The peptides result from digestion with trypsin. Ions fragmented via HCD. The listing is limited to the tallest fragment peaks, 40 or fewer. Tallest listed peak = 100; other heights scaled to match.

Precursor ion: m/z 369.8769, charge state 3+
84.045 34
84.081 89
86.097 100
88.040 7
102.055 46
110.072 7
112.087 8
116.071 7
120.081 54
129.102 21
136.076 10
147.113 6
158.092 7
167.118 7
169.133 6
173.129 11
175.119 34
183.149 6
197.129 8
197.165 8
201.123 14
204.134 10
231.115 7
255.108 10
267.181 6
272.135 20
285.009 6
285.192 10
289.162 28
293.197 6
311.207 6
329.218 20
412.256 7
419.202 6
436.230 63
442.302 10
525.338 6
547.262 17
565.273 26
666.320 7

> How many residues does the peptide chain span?
Length: 9 residues.

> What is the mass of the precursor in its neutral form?
Using (m/z − 1.00728) × 3, the mass is 1106.609 Da.

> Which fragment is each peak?
y1 at 175.119; y2 at 289.162; y3 at 436.230; y4 at 565.273; y5 at 666.320; b3 at 329.218; b4 at 442.302; y1-NH3 at 158.092; y2-NH3 at 272.135; y3-NH3 at 419.202; y4-H2O at 547.262; b3-H2O at 311.207; b5-H2O at 525.338; internal-TV-CO at 173.129; internal-TV at 201.123; imm(E-H2O) at 84.045; imm(K-NH3) at 84.081; imm(L/I) at 86.097; imm(E) at 102.055; imm(R-NH3) at 112.087; imm(F) at 120.081

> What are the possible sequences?
KTVLTEFNR, 99%

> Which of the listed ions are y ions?
y1, y2, y3, y4 and y5.